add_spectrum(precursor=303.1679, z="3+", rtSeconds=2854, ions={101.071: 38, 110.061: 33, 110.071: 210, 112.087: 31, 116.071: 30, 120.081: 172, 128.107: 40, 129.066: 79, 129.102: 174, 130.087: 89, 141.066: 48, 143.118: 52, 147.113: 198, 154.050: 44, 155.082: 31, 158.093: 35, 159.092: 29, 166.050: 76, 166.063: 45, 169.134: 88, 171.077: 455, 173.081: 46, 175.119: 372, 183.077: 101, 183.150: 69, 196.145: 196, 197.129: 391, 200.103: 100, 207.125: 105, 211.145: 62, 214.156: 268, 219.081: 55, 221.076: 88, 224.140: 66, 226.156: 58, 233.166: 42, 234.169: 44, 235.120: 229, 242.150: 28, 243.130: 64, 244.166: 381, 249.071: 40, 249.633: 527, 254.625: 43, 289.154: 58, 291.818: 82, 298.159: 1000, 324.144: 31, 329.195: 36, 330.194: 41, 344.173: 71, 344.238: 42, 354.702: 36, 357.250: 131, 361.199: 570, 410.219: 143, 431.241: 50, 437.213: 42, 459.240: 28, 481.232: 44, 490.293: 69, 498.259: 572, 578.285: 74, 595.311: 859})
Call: AQLPHWR [0.99]
Modifications: none; Calculated monoisotopic mass: 906.4824 Da; Mass error: -0.6 ppm; Intensity explained: 60%; Source protein: Vinculin (A0A8R2M8N6); Protein's organism: Bombyx mori; Precursor neutral mass: 906.482 Da; Order not shown by the fragments: A1-Q2
Marked peaks:
m/z 101.071: immonium Q
m/z 110.071: immonium H
m/z 112.087: immonium R-17
m/z 158.093: y1-17
m/z 159.092: immonium W
m/z 175.119: y1
m/z 183.077: b2-17
m/z 183.150: internal LP-28
m/z 200.103: b2
m/z 207.125: internal PH-28
m/z 211.145: internal LP
m/z 214.156: internal QL-28
m/z 235.120: internal PH
m/z 242.150: internal QL
m/z 249.633: y3^2+
m/z 298.159: y4^2+
m/z 324.144: internal HW
m/z 344.173: y2-17
m/z 354.702: y5^2+
m/z 361.199: y2
m/z 410.219: y6-17^2+
m/z 481.232: y3-17
m/z 498.259: y3
m/z 578.285: y4-17
m/z 595.311: y4

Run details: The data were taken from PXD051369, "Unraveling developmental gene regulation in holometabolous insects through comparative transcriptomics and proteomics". Organism of origin: Bombyx mori. Recorded for this sample: material: whole animal; time: pupa, day 3 post-pupation; stage: pupa. The enzyme used for digestion was trypsin. The mass spectrometer used was Orbitrap Exploris 480, with HCD as the fragmentation method.